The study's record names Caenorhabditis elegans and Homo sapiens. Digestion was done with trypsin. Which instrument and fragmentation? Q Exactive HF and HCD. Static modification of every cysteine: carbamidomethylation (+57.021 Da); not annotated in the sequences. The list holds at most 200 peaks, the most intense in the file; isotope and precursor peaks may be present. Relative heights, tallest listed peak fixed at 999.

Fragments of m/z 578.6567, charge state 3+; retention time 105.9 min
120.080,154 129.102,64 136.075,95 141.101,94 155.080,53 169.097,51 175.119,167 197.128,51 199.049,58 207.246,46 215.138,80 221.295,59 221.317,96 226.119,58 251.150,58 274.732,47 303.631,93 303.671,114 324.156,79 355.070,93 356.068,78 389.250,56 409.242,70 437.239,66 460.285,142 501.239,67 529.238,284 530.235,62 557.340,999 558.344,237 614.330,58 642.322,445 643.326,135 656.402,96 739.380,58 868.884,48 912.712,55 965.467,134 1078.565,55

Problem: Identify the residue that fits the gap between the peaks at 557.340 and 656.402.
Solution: With a residue mass of 99.068, valine (V) matches the gap of 99.062.

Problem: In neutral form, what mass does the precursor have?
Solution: 1732.948 Da [(m/z − 1.00728) × 3].

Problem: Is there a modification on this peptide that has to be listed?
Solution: Modifications to report: none.

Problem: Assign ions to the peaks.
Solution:
175.119 → y1
389.250 → y3
460.285 → y4
557.340 → y5
656.402 → y6
529.238 → b4
642.322 → b5
739.380 → b6
965.467 → b8
1078.565 → b9
614.330 → a5
141.101 → PA-CO internal
169.097 → PA internal
197.128 → VP internal
215.138 → TL internal
251.150 → LH internal
324.156 → PPE internal
437.239 → LPPE internal
136.075 → imm. Y
558.344 → y5 isotope
643.326 → b5 isotope

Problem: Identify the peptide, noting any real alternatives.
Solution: DYLHLPPEIVPATLR
Assignment confidence: high

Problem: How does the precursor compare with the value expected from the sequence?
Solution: Expected m/z 578.6577; deviation -1.7 ppm.

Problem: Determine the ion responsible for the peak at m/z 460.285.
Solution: The peak at m/z 460.285 belongs to y4, i.e. the last 4 residues (ATLR), charge 1+.

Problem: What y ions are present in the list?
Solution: y1, y3, y4, y5 and y6.